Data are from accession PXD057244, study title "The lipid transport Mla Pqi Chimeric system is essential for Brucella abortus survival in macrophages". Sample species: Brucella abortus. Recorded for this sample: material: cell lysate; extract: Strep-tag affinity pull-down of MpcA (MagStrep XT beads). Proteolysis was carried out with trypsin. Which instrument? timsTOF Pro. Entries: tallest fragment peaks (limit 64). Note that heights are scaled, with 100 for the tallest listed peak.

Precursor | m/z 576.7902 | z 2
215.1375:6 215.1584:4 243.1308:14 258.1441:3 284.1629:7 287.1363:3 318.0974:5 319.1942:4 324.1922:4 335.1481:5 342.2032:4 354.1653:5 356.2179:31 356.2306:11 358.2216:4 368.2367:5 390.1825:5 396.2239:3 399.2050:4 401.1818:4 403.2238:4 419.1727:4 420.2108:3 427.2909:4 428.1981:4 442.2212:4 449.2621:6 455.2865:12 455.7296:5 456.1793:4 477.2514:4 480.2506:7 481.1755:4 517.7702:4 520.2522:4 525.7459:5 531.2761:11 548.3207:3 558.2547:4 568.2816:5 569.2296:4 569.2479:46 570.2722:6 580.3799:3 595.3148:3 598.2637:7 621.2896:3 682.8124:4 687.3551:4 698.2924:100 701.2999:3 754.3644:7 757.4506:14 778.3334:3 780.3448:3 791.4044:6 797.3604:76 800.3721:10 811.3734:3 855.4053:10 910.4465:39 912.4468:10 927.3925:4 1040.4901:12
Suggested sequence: LELVEAYC(+57.02)R - 0.99
PTMs: carbamidomethylation on C8
Chemical formula: C50H81N13O16S
Monoisotopic mass: 1151.5645 Da
Intensity explained: 59%
Cleavages seen: 6 of 8
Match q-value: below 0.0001
Source protein: Aconitate hydratase (acnA, Q57FS8)
Organism: Brucella abortus
Measured neutral mass: 1151.566 Da
Assignments: 698.29: y5, 797.36: y6, 569.25: y4, 910.45: y7, 356.22: b3, 243.13: b2, 455.29: b4, 215.14: a2, 335.15: y2, 390.18: y6-H2O^2+, 455.73: y7^2+, 568.28: precursor-NH3^2+, 342.20: internal ELV, 427.29: a4, 520.25: y8^2+, 324.19: internal ELV-H2O, 780.34: y6-NH3